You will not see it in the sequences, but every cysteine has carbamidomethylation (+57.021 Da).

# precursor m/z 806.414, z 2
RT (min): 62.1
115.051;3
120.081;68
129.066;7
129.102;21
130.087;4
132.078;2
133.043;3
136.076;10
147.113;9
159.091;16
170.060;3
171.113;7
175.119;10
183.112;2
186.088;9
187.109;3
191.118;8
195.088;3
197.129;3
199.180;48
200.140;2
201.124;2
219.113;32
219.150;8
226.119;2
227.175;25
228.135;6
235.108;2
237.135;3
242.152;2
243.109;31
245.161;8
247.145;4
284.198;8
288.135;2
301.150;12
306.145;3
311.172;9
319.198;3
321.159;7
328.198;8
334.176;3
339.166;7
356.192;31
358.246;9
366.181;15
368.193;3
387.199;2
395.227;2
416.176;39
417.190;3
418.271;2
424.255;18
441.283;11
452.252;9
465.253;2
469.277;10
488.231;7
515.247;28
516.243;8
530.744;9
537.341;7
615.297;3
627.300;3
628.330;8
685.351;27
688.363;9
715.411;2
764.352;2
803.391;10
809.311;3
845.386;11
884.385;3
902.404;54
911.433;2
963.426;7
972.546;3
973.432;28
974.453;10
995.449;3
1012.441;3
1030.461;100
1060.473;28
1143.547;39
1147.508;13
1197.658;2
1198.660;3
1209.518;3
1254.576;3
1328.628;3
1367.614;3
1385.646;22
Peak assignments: {"115.051": "internal GG", "129.066": "internal GA", "129.102": "y1-H2O+", "130.087": "y1-NH3+", "133.043": "imm(C(cam))", "147.113": "y1+", "171.113": "internal LG", "186.088": "internal GQ", "187.109": "y2-NH3+", "199.180": "a2+", "227.175": "b2+", "228.135": "internal LGG", "242.152": "internal QL", "243.109": "internal GGQ", "284.198": "b3+", "301.150": "y3+", "356.192": "internal LGGQ", "416.176": "y4+", "441.283": "a5+", "452.252": "b5-NH3+", "469.277": "b5+", "515.247": "y5+", "627.300": "y13-H2O++", "628.330": "y6+", "685.351": "y7+", "845.386": "y8+", "884.385": "y9-H2O+", "902.404": "y9+", "973.432": "y10+", "1030.461": "y11+", "1143.547": "y12+", "1254.576": "y13-NH3+", "1328.628": "y14+", "1385.646": "y15+"}
Rank 1: ILGGQLGAGCGLVDN[Ammonia-loss]GK 70%
Precursor neutral mass: 1610.813 Da

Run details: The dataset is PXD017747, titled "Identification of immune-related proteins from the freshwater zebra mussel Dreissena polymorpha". Derived from Dreissena polymorpha. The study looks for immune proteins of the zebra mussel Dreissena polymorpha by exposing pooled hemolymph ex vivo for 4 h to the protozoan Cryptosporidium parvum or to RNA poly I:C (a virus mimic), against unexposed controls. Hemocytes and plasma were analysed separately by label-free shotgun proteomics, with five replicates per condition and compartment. Digest: trypsin. The spectra were recorded on Q Exactive HF.